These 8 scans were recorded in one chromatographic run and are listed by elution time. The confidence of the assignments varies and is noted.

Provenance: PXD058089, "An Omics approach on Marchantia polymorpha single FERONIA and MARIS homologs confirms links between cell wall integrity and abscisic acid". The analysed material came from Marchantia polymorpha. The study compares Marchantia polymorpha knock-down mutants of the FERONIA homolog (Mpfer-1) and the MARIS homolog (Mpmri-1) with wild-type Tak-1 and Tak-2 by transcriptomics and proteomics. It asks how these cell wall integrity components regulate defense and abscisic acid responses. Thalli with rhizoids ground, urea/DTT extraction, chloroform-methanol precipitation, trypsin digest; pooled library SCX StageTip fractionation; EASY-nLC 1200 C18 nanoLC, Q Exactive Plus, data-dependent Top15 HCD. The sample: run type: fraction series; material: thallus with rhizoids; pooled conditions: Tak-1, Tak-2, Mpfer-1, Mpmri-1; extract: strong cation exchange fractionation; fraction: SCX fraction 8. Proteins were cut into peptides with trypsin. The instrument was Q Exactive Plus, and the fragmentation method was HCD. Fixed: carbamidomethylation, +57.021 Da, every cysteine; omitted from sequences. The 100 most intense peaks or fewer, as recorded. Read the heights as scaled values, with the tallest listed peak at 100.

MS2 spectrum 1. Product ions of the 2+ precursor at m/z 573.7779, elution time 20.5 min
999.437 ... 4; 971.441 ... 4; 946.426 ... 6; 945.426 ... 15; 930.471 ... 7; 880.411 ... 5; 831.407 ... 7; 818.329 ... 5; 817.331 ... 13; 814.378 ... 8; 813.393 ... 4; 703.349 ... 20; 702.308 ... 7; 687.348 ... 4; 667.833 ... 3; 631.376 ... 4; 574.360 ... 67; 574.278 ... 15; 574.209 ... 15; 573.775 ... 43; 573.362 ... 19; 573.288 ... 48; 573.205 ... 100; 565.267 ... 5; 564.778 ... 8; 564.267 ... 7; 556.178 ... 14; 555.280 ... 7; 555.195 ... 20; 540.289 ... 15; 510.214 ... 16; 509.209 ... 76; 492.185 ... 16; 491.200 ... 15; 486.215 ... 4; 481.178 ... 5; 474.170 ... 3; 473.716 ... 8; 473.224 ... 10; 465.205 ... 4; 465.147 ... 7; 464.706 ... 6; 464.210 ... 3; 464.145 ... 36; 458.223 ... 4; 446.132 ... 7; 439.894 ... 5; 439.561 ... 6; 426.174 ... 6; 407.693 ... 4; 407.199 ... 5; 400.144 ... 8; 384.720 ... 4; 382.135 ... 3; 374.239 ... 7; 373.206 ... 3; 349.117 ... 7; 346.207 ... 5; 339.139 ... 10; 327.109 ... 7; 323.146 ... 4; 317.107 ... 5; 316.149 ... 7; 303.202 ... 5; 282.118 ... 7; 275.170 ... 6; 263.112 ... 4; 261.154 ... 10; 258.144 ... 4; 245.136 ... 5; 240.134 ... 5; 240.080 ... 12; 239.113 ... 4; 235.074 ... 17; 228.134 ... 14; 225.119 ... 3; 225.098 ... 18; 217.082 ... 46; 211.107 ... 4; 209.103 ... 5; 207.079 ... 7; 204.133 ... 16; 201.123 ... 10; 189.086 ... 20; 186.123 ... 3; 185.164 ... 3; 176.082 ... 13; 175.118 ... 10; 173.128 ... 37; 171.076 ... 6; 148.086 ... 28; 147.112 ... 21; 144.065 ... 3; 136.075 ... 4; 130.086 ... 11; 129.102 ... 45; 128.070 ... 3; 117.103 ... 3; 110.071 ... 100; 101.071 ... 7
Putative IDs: no reliable match

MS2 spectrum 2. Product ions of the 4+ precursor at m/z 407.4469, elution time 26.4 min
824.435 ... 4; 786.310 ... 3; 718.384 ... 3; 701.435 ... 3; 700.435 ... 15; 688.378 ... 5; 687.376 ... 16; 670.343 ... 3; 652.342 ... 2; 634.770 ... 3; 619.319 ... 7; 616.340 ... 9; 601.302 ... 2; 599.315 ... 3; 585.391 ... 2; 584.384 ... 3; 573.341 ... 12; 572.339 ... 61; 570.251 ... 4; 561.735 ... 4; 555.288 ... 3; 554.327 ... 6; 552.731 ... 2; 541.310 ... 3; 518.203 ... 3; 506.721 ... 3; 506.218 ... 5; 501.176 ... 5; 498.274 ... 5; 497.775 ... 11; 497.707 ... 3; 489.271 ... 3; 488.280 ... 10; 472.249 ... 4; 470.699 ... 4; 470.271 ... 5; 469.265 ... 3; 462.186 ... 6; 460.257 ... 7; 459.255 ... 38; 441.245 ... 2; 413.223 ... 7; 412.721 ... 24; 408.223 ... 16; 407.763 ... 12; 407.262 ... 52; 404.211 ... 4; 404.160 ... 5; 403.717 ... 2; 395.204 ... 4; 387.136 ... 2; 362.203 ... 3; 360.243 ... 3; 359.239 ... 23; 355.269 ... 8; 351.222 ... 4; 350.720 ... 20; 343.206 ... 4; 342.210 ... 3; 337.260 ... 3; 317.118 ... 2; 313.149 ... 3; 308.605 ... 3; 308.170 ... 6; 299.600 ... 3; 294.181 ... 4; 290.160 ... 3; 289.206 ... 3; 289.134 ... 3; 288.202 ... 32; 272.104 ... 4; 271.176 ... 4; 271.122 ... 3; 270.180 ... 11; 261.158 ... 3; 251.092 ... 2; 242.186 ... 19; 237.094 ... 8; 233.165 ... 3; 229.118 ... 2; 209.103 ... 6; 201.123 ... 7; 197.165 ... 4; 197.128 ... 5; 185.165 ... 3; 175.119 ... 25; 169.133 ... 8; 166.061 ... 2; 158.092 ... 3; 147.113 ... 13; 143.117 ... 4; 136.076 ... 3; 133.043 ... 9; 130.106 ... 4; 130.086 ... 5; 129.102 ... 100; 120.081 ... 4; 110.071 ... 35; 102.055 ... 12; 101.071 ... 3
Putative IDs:
1) CKDNN(+0.98)GIHAQEALR, probable
Modifications: deamidation on N5 | Mass error: +0.3 ppm | Bonds covered: 12 of 13
Ions assigned: 175.119 y1 | 288.202 y2 | 359.239 y3 | 488.280 y4 | 616.340 y5 | 687.376 y6 | 824.435 y7 | 412.721 y7++ | 469.265 y8++ | 497.775 y9++ | 555.288 y10++ | 289.134 b2 | 404.160 b3 | 518.203 b4 | 317.118 b5++ | 470.699 b8++ | 506.218 b9++ | 570.251 b10++ | 634.770 b11++ | 158.092 y1-NH3 | 271.176 y2-NH3 | 342.210 y3-NH3 | 470.271 y4-H2O | 599.315 y5-NH3 | 670.343 y6-NH3 | 403.717 y7-H2O++ | 404.211 y7-NH3++ | 271.122 b2-H2O | 272.104 b2-NH3 | 387.136 b3-NH3 | 501.176 b4-NH3 | 251.092 b4-NH3++ | 308.605 b5-NH3++ | 786.310 b7-NH3 | 462.186 b8-NH3++ | 497.707 b9-NH3++ | 561.735 b10-NH3++ | 133.043 a1 | 308.170 internal-GIH | 101.071 Imm-Q | 102.055 Imm-E | 110.071 Imm-H | 289.206 y2 iso1 | 360.243 y3 iso1 | 413.223 y7++ iso1 | 498.274 y9++ iso1 | 506.721 b9++ iso1 | 688.378 y6 iso1

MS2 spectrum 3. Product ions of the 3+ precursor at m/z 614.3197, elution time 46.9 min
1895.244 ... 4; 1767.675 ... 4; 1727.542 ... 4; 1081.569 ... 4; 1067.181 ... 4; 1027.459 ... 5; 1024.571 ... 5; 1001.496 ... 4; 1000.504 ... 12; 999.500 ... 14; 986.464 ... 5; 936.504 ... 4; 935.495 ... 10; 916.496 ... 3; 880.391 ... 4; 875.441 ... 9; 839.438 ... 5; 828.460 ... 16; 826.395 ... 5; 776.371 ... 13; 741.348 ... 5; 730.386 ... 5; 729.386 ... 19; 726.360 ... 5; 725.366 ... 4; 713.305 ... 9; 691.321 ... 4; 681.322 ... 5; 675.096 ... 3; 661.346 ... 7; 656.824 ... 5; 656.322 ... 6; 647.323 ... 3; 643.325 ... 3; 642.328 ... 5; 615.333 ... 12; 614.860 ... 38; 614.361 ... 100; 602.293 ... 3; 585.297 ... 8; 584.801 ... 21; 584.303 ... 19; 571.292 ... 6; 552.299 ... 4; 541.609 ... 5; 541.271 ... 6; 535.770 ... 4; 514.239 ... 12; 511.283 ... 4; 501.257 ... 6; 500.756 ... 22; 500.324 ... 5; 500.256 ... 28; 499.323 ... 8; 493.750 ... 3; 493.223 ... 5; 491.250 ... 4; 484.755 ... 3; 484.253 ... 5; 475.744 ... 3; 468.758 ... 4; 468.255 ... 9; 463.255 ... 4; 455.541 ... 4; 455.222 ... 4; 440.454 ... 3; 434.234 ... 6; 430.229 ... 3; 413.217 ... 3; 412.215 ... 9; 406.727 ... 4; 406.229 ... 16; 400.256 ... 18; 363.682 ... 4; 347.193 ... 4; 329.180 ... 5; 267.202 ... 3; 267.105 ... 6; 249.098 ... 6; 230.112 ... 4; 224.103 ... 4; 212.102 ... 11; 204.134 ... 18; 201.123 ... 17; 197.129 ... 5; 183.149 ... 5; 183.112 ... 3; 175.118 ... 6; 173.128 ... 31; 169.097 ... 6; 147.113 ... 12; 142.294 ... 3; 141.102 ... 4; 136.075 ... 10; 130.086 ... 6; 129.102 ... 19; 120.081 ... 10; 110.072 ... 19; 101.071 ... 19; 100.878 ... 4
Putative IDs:
1) SLQTVGSPAPIM(+15.99)AHTASR as its M+1 isotope, secure
Modifications: oxidation on M12 | Bonds covered: 11 of 17 | Protein: SAM-dependent methyltransferase TRM5/TYW2-type domain-containing protein (AXG93_313s1240, A0A176VFY1) | Residues: 407-424
Ions assigned: 175.118 y1 | 434.234 y4 | 571.292 y5 | 642.328 y6 | 999.500 y9 | 500.256 y9++ | 535.770 y10++ | 584.303 y11++ | 656.322 y13++ | 201.123 b2 | 329.180 b3 | 430.229 b4 | 725.366 y7-CH4SO | 468.255 y9-CH4SO++ | 491.250 y9-H2O++ | 552.299 y11-CH4SO++ | 647.323 y13-H2O++ | 183.112 b2-H2O | 412.215 b4-H2O | 511.283 b5-H2O | 173.128 a2 | 101.071 Imm-Q | 110.072 Imm-H | 413.217 b4-H2O iso1 | 468.758 y9-CH4SO++ iso1 | 500.756 y9++ iso1 | 501.257 y9++ iso2 | 584.801 y11++ iso1 | 585.297 y11++ iso2 | 643.325 y6 iso1 | 656.824 y13++ iso1 | 1000.504 y9 iso1

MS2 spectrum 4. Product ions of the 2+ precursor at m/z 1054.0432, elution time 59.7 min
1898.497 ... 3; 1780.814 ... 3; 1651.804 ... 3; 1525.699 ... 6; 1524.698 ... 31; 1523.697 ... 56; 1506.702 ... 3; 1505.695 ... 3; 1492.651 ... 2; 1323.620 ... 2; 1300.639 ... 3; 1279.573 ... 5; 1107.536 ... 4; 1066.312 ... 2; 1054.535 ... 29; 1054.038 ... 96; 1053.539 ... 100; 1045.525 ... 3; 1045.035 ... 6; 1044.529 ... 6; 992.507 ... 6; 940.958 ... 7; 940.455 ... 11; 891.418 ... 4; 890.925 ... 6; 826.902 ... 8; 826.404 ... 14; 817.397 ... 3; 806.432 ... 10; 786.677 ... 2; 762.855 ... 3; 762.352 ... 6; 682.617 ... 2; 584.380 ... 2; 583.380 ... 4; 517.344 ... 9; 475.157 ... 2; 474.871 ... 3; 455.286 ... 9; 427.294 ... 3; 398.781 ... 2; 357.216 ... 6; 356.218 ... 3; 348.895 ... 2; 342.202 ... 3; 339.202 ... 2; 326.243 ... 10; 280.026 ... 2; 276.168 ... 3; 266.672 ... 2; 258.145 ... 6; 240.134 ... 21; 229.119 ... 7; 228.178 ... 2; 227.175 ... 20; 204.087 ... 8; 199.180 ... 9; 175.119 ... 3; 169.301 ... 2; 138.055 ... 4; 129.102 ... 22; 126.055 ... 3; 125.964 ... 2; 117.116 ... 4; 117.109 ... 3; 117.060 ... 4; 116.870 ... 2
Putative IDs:
1) LIVEKPFGDDADSSDKITR as its M+1 isotope, secure
Modifications: none | Bonds covered: 11 of 18
Ions assigned: 175.119 y1 | 276.168 y2 | 517.344 y4 | 806.432 y7 | 992.507 y9 | 1107.536 y10 | 1279.573 y12 | 1523.697 y14 | 762.352 y14++ | 1651.804 y15 | 826.404 y15++ | 1780.814 y16 | 890.925 y16++ | 940.455 y17++ | 227.175 b2 | 326.243 b3 | 455.286 b4 | 583.380 b5 | 1300.639 b12 | 1505.695 y14-H2O | 817.397 y15-H2O++ | 199.180 a2 | 427.294 a4 | 1044.529 p-H2O++ | 1053.539 p++ | 229.119 internal-VE | 240.134 internal-EK-H2O | 258.145 internal-EK | 339.202 internal-VEK-H2O | 342.202 internal-IVE | 357.216 internal-VEK | 228.178 b2 iso1 | 584.380 b5 iso1 | 762.855 y14++ iso1 | 826.902 y15++ iso1 | 940.958 y17++ iso1 | 1045.035 p-H2O++ iso1 | 1054.038 p++ iso1 | 1054.535 p++ iso2 | 1506.702 y14-H2O iso1 | 1524.698 y14 iso1 | 1525.699 y14 iso2

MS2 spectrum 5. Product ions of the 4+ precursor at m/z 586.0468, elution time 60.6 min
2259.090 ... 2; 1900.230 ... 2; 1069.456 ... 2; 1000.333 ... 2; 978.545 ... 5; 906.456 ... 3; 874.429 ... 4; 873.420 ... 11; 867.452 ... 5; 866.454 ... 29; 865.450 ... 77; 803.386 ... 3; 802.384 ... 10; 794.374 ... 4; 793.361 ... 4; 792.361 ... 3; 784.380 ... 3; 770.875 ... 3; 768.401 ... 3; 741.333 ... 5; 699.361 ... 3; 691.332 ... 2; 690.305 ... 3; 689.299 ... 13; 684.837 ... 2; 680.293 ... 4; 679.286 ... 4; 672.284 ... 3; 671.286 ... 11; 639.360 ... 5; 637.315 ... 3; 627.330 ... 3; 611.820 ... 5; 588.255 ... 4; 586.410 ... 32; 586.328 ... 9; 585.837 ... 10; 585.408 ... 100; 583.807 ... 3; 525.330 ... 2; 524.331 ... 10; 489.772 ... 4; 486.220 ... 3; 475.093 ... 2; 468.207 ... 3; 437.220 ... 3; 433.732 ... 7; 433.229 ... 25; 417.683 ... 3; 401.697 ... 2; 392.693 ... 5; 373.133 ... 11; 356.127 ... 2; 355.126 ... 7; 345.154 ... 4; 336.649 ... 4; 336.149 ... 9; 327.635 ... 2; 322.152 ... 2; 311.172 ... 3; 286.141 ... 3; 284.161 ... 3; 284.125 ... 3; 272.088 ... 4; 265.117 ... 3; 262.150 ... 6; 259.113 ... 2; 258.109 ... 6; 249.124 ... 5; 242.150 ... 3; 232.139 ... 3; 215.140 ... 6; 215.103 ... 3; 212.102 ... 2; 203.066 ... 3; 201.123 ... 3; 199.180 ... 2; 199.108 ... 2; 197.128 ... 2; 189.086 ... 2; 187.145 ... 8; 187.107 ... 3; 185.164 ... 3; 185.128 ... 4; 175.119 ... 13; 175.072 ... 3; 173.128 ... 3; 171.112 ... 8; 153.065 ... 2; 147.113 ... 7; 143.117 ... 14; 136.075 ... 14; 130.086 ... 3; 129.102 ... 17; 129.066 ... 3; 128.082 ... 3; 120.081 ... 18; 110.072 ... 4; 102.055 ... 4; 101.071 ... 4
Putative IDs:
1) KNCNATIAVDSSTIPEDHIVR as its M+1 isotope, secure
Modifications: only the fixed ones | Bonds covered: 13 of 20 | Protein: methionine--tRNA ligase (AXG93_4022s1150, A0A176W0G5) | Residues: 511-531
Ions assigned: 175.119 y1 | 524.331 y4 | 639.360 y5 | 768.401 y6 | 865.450 y7 | 433.229 y7++ | 978.545 y8 | 489.772 y8++ | 583.807 y10++ | 627.330 y11++ | 684.837 y12++ | 588.255 b5 | 689.299 b6 | 345.154 b6++ | 802.384 b7 | 401.697 b7++ | 873.420 b8 | 437.220 b8++ | 311.172 y5-H2O++ | 671.286 b6-H2O | 336.149 b6-H2O++ | 784.380 b7-H2O | 392.693 b7-H2O++ | 143.117 internal-AV-CO | 171.112 internal-AV | 175.072 internal-SS | 185.128 internal-IA | 187.107 internal-VD-CO | 187.145 internal-TI-CO | 189.086 internal-ST | 197.128 internal-TI-H2O | 203.066 internal-DS | 215.103 internal-VD | 215.140 internal-TI | 286.141 internal-AVD | 102.055 Imm-E | 110.072 Imm-H | 336.649 b6-H2O++ iso1 | 433.732 y7++ iso1 | 525.330 y4 iso1 | 672.284 b6-H2O iso1 | 690.305 b6 iso1 | 803.386 b7 iso1 | 866.454 y7 iso1 | 867.452 y7 iso2 | 874.429 b8 iso1

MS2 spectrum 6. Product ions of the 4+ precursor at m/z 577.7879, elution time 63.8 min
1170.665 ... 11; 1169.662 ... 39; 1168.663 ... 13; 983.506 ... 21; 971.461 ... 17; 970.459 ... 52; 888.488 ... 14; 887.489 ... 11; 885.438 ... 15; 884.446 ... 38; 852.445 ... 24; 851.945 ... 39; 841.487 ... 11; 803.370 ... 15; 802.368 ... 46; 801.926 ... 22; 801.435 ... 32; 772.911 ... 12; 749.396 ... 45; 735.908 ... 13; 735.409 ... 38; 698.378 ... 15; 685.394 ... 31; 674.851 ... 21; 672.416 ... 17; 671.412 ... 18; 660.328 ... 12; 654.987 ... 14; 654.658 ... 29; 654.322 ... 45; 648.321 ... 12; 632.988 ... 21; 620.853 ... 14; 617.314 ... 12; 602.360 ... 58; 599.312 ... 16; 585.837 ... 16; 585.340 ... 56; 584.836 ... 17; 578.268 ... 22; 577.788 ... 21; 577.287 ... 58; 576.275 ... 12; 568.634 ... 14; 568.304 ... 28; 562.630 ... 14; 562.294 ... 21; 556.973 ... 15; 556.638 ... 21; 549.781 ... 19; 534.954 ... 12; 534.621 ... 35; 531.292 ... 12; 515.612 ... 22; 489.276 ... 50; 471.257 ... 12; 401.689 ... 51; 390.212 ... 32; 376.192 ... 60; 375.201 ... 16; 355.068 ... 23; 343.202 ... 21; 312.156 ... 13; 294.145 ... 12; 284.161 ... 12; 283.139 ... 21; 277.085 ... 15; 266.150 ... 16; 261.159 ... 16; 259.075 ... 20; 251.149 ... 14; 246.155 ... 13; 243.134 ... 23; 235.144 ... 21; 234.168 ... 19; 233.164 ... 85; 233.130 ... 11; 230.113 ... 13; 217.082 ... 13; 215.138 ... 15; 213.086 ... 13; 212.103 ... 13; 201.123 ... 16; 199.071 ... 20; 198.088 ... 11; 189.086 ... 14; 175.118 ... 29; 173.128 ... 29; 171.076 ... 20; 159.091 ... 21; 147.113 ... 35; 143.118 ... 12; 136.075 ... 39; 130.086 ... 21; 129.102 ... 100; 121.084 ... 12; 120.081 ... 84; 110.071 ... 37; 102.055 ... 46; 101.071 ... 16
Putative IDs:
1) ESIEM(+15.99)TGPVHIKPAPEAN(+0.98)GWK, secure
Modifications: oxidation on M5 and deamidation on N18 | Mass error: +0.8 ppm | Bonds covered: 12 of 20 | Protein: Heme-binding protein 2 (AXG93_2931s1350, A0A176VX92) | Residues: 113-133
Ions assigned: 147.113 y1 | 390.212 y3 | 802.368 y7 | 401.689 y7++ | 970.459 y9 | 549.781 y10++ | 674.851 y12++ | 772.911 y14++ | 515.612 y14+++ | 801.435 y15++ | 534.621 y15+++ | 851.945 y16++ | 568.304 y16+++ | 617.314 y17+++ | 660.328 y18+++ | 217.082 b2 | 129.102 y1-H2O | 130.086 y1-NH3 | 199.071 b2-H2O | 312.156 b3-H2O | 102.055 a1 | 189.086 a2 | 577.788 p++++ | 266.150 internal-PAP | 672.416 internal-PVHIKP | 110.071 Imm-H | 159.091 Imm-W | 534.954 y15+++ iso1 | 568.634 y16+++ iso1 | 803.370 y7 iso1 | 852.445 y16++ iso1 | 971.461 y9 iso1

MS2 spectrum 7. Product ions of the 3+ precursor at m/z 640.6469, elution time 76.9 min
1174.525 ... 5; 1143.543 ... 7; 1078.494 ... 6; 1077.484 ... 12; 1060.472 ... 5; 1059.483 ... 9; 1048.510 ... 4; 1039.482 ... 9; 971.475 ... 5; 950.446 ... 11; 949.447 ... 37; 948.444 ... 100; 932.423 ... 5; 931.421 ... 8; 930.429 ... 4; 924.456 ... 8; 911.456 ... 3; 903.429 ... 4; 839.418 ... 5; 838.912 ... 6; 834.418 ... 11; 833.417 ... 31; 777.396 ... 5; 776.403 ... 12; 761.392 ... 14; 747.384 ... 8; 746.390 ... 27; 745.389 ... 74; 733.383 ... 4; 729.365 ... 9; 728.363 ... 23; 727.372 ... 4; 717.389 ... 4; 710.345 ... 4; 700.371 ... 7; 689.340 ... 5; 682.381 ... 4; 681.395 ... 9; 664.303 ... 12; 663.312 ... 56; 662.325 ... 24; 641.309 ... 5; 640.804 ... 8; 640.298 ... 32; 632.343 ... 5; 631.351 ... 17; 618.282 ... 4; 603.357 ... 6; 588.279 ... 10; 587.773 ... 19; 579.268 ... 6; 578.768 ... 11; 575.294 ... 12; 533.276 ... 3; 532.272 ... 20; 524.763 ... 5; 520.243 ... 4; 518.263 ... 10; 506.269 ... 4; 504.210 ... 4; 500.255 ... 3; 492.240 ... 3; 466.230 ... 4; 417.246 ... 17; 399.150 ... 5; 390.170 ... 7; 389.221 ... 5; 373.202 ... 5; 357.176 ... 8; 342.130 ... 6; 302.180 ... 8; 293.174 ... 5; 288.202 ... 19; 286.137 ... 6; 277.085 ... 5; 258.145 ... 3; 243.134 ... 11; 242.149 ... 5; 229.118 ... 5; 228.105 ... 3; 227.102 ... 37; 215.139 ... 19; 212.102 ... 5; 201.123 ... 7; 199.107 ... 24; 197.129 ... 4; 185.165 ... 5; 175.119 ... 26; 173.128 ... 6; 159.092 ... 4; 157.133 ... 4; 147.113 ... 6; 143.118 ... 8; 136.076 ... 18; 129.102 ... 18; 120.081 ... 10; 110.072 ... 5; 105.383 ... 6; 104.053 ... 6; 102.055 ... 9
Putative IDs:
1) KIM(+15.99)EINPEN(+0.98)GIMDELR as its M+1 isotope, probable
Modifications: oxidation on M3 and deamidation on N9 | Bonds covered: 13 of 15
Ions assigned: 175.119 y1 | 288.202 y2 | 417.246 y3 | 532.272 y4 | 663.312 y5 | 776.403 y6 | 833.417 y7 | 948.444 y8 | 1077.484 y9 | 587.773 y10++ | 389.221 b3 | 518.263 b4 | 631.351 b5 | 745.389 b6 | 373.202 b6++ | 1143.543 b10 | 930.429 y8-H2O | 931.421 y8-NH3 | 1059.483 y9-H2O | 578.768 y10-H2O++ | 500.255 b4-H2O | 681.395 b6-CH4SO | 727.372 b6-H2O | 728.363 b6-NH3 | 603.357 a5 | 199.107 internal-PE-CO | 212.102 internal-NP | 215.139 internal-EI-CO | 227.102 internal-PE | 243.134 internal-EI | 277.085 internal-M(+15.99)E | 286.137 internal-N(+0.98)GI | 342.130 internal-PEN(+0.98) | 357.176 internal-EIN | 390.170 internal-IM(+15.99)E | 399.150 internal-PEN(+0.98)G | 504.210 internal-M(+15.99)EIN | 102.055 Imm-E | 104.053 Imm-M | 228.105 internal-PE iso1 | 533.276 y4 iso1 | 579.268 y10-H2O++ iso1 | 588.279 y10++ iso1 | 729.365 b6-NH3 iso1 | 746.390 b6 iso1 | 834.418 y7 iso1 | 932.423 y8-NH3 iso1 | 949.447 y8 iso1 | 950.446 y8 iso2 | 1078.494 y9 iso1

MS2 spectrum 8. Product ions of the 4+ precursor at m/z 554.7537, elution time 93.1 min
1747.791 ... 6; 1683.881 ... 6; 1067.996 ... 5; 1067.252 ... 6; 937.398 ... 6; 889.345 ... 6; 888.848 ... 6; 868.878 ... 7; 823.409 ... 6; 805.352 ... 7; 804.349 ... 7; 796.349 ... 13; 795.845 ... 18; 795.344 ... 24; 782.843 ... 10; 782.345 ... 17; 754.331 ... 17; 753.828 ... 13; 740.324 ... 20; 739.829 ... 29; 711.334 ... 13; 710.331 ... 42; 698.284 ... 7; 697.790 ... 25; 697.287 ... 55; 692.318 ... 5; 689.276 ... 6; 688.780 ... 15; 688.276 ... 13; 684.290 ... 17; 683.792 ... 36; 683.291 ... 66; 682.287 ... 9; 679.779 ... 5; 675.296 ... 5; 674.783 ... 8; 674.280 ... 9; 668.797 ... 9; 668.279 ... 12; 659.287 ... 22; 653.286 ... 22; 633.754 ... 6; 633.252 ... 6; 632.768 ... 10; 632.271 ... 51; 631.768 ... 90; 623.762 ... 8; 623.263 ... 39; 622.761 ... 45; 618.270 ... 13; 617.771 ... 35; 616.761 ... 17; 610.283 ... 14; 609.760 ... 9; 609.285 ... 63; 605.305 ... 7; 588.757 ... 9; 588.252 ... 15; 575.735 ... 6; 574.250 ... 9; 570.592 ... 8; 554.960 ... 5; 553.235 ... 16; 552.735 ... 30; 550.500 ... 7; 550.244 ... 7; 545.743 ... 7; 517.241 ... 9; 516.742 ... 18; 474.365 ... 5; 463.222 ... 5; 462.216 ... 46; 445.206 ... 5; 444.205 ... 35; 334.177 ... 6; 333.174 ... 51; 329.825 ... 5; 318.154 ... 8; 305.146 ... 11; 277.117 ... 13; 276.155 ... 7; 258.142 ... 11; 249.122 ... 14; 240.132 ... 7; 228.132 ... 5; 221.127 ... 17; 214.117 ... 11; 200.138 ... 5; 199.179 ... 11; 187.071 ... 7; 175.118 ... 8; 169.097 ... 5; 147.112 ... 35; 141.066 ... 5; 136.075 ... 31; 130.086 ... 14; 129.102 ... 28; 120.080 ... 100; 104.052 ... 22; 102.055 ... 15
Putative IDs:
1) VNLLGYYQDASMLTFEGEK with a calcium ion in place of two protons (+37.947 Da) (unlocalised), probable
Ions assigned: 147.112 y1 | 276.155 y2 | 333.174 y3 | 462.216 y4 | 609.285 y5 | 305.146 y5++ | 710.331 y6 | 823.409 y7 | 633.252 y11++ | 697.287 y12++ | 888.848 y15++ | 214.117 b2 | 129.102 y1-H2O | 130.086 y1-NH3 | 258.142 y2-H2O | 444.205 y4-H2O | 692.318 y6-H2O | 688.276 y12-H2O++ | 550.244 p-H2O++++ | 187.071 internal-EG | 200.138 internal-NL-CO | 221.127 internal-TF-CO | 228.132 internal-NL | 249.122 internal-TF | 277.117 internal-FE | 102.055 Imm-E | 104.052 Imm-M | 120.080 Imm-F | 136.075 Imm-Y | 334.177 y3 iso1 | 445.206 y4-H2O iso1 | 463.222 y4 iso1 | 550.500 p-H2O++++ iso1 | 610.283 y5 iso1 | 633.754 y11++ iso1 | 688.780 y12-H2O++ iso1 | 689.276 y12-H2O++ iso2 | 697.790 y12++ iso1 | 711.334 y6 iso1 | 889.345 y15++ iso1